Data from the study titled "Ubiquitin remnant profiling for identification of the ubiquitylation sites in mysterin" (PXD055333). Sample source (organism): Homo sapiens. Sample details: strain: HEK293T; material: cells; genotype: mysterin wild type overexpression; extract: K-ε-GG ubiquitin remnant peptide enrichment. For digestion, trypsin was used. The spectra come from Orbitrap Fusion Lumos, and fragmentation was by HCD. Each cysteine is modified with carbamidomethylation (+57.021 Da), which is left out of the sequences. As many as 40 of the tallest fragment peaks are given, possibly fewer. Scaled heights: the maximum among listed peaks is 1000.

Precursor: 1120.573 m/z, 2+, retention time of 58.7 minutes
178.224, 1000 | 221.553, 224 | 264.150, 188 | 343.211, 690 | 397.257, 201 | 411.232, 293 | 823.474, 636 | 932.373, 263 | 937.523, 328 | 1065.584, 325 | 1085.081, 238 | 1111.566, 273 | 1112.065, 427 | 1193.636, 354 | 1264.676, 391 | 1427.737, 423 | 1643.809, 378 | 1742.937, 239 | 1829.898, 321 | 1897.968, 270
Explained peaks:
y3: 343.211
y8: 823.474
y9: 937.523
y10: 1065.584
y11: 1193.636
y12: 1264.676
y13: 1427.737
y15: 1643.809
y17: 1829.898
b3: 411.232
b17: 1897.968
parent-H2O 2+: 1111.566
parent-NH3 2+: 1112.065
Hits:
1. APK(+114.04)SVTDYAQQNPAAQIPAR 90%
Modified residues: a diglycine remnant of ubiquitin on K3; Chemical formula: C96H154N30O32; Explained intensity: 68%; Backbone bonds with an ion: 9 of 19; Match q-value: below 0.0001; Source protein: Isoform 6 of Unconventional myosin-VI (MYO6, Q9UM54-6); Residues: 1139-1158; Species: Homo sapiens